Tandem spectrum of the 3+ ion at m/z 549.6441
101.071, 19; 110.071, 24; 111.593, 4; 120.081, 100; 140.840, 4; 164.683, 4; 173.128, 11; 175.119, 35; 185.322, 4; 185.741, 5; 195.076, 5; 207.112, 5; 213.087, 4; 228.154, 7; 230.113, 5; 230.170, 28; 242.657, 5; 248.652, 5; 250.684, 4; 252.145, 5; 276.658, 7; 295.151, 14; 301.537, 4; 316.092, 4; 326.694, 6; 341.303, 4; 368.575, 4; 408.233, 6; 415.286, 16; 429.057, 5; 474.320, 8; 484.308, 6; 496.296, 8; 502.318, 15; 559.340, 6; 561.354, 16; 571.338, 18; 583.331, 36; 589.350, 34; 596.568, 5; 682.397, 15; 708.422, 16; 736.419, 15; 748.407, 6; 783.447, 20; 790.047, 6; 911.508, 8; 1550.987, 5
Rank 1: K(tmt)GSSFQTVSALHR, 0.95; or (tmt)-KGSSFQTVSALHR, 0.05
Elemental formula: C69[13C]4H120N21[15N]O21
Calculated monoisotopic mass: 1645.9103 Da
Mass error: +0.1 ppm
Share of listed intensity explained: 79%
Bonds covered: 9 of 12
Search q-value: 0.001
Annotation under the best match: 101.071 is Q immonium, 110.071 is H immonium, 120.081 is F immonium, 175.119 is y1, 230.113 is int(QT), 230.170 is intact tag, 242.657 is b3-H2O^2, 248.652 is y4^2, 295.151 is y2-NH3, 408.233 is y3-NH3, 415.286 is b2, 474.320 is a3, 484.308 is b3-H2O, 496.296 is y4, 502.318 is b3, 561.354 is a4, 571.338 is b4-H2O, 583.331 is y5, 589.350 is b4, 682.397 is y6, 708.422 is a5, 736.419 is b5, 783.447 is y7, 911.508 is y8

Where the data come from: The sample originates from Oryctolagus cuniculus. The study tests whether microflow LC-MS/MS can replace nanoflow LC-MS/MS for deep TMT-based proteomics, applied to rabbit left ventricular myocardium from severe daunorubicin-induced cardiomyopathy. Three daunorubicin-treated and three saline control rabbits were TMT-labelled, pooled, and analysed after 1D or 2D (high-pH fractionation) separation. The proteins had been digested by trypsin. Which instrument and fragmentation? Q Exactive and HCD.